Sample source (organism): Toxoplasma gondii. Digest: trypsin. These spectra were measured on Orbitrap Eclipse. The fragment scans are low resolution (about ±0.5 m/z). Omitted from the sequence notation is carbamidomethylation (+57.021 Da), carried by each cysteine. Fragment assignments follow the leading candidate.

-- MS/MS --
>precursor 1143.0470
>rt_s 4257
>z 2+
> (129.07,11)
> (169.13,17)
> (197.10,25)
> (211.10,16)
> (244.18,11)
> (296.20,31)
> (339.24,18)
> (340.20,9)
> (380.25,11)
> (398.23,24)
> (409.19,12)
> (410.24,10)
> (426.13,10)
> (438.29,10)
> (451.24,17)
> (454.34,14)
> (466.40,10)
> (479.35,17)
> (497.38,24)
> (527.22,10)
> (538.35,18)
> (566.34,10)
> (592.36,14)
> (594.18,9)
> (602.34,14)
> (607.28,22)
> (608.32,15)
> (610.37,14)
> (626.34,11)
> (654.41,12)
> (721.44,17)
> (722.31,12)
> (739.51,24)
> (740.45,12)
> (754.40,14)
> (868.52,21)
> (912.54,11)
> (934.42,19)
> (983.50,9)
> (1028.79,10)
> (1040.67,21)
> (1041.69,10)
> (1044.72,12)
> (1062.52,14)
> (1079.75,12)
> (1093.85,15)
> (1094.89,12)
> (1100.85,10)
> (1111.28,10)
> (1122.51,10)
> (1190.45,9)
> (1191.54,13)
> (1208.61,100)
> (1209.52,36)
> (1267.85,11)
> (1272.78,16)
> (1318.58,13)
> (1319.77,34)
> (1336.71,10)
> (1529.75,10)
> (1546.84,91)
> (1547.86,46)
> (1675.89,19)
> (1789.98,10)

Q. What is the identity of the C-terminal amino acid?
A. K (lysine).

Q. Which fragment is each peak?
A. 607.28 -> y5, 754.40 -> y6 +F, 868.52 -> y7 +N, 983.50 -> y8 +D, 1208.61 -> y11 +PAG, 1336.71 -> y12 +Q, 1546.84 -> y14 +PI, 1675.89 -> y15 +E, 398.23 -> b5, 497.38 -> b6 +V, 610.37 -> b7 +L, 739.51 -> b8 +E, 1191.54 -> y11-NH3, 1529.75 -> y14-NH3, 380.25 -> b5-H2O, 479.35 -> b6-H2O, 592.36 -> b7-H2O, 721.44 -> b8-H2O, 740.45 -> b8 isotope, 1209.52 -> y11 isotope, 1547.86 -> y14 isotope

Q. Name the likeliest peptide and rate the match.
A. GGSPVVLEPIQPAGDNFCGDQK
Chance of being right: 0.99

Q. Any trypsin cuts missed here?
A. None.

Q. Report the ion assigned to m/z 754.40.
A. m/z 754.40 = y6; the last 6 residues (FCGDQK), charge 1+.

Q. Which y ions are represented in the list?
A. y5, y6, y7, y8, y11, y12, y14 and y15.